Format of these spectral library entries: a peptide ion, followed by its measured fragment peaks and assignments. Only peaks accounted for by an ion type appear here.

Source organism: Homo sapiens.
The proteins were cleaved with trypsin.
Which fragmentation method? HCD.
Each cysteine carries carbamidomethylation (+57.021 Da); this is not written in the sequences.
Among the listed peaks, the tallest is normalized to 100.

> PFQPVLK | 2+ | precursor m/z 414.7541
120.081 19 imm F
129.103 37 y1-18
130.087 29 y1-17
147.113 42 y1
169.134 17 int. PV-28
185.165 11 int. VL-28
197.129 26 int. PV
213.160 4 int. VL
217.134 93 a2
242.186 10 y2-18
245.129 42 b2
260.197 46 y2
276.135 23 int. FQ
310.213 19 int. PVL
325.188 10 int. QPV
345.192 5 a3
373.188 63 b3
456.319 100 y4
470.239 14 b4
541.313 6 a5
567.353 58 y5-17
569.307 15 b5
584.379 17 y5
731.446 85 y6
Confidence in the match: secure

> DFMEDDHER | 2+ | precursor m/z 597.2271
104.053 21 imm M
112.087 3 imm R-17
120.081 22 imm F
158.092 3 y1-17
175.119 32 y1
235.107 100 a2
263.102 41 b2
304.162 12 y2
391.656 5 y6-18(2+)
400.663 4 y6(2+)
441.220 32 y3
466.179 17 y7(2+)
556.245 13 y4
671.272 25 y5
782.301 3 y6-18
800.316 54 y6
931.353 33 y7
Confidence in the match: probable

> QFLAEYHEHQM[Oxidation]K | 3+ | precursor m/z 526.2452
110.071 50 imm H
120.081 43 imm F
129.102 30 y1-18
130.086 11 y1-17
136.076 25 imm Y
147.113 17 y1
157.133 13 int. LA-28
185.128 17 int. LA
201.087 12 int. AE
230.150 13 y2-64
248.139 28 a2
258.123 36 b2-18
259.105 10 b2-17
266.124 10 int. HQ
267.107 13 int. HE
276.135 11 b2
294.148 18 y2
301.129 17 int. YH
314.170 10 int. LAE
371.207 20 b3-18
372.190 27 b3-17
381.188 22 y6-64(2+)
404.199 12 y3-18
405.179 12 y3-17
413.189 27 y6(2+)
422.208 15 y3
430.172 13 int. EYH
436.207 13 b7-18(2+)
442.245 17 b4-18
462.719 33 y7-64(2+)
494.718 48 y7(2+)
495.268 16 y4-64
501.212 10 int. AEYH
520.241 64 prec-18(3+)
550.235 23 y8-18(2+)
562.759 66 y9-64(2+)
569.259 16 b9-18(2+)
571.287 37 b5-18
585.753 11 y9-18(2+)
594.758 100 y9(2+)
619.300 38 y10-64(2+)
624.309 28 y5-64
633.285 13 b10-18(2+)
651.300 40 y10(2+)
688.307 26 y5
734.350 22 b6-18
761.369 19 y6-64
825.364 18 y6
924.431 10 y7-64
1000.449 9 b8-18
Confidence in the match: secure